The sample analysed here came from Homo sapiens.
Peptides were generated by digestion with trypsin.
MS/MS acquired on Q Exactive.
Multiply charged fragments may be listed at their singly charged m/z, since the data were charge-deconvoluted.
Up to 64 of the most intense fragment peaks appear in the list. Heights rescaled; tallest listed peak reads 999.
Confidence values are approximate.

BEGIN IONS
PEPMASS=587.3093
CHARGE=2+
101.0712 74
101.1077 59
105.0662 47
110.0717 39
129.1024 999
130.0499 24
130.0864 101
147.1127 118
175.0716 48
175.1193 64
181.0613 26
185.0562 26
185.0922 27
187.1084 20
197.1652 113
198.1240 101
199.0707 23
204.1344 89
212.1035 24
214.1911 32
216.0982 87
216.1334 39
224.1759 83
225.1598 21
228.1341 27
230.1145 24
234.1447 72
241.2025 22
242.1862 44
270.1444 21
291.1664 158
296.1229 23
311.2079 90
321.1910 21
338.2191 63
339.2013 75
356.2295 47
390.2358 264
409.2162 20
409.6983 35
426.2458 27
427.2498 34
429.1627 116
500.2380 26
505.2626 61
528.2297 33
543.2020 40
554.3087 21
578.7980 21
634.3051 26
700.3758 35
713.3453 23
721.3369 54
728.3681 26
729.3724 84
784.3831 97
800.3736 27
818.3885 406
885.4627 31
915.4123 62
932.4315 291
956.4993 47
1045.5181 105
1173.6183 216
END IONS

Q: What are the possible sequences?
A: {"KINPSEDVGSK": 0.99}

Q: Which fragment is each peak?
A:
* 147.1127 = y1+
* 234.1447 = y2+
* 291.1664 = y3+
* 390.2358 = y4+
* 505.2626 = y5+
* 634.3051 = y6+
* 721.3369 = y7+
* 818.3885 = y8+
* 409.6983 = y8++
* 932.4315 = y9+
* 1045.5181 = y10+
* 242.1862 = b2+
* 356.2295 = b3+
* 784.3831 = b7+
* 129.1024 = y1-H2O+
* 130.0864 = y1-NH3+
* 216.1334 = y2-H2O+
* 800.3736 = y8-H2O+
* 915.4123 = y9-NH3+
* 224.1759 = b2-H2O+
* 225.1598 = b2-NH3+
* 338.2191 = b3-H2O+
* 339.2013 = b3-NH3+
* 101.1077 = a1+
* 214.1911 = a2+
* 578.7980 = prec-NH3++
* 1173.6183 = prec+
* 185.0922 = internal-PS
* 212.1035 = internal-NP
* 228.1341 = internal-IN
* 429.1627 = internal-PSED
* 528.2297 = internal-PSEDV

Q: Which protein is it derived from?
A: Protein ELYS (AHCTF1, Q8WYP5), residues 1979 to 1989.

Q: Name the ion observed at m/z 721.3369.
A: That's y7+ at m/z 721.3369, in other words the last 7 residues (SEDVGSK), charge 1+.

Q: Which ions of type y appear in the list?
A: y1, y2, y3, y4, y5, y6, y7, y8, y9 and y10.

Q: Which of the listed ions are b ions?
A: b2, b3 and b7.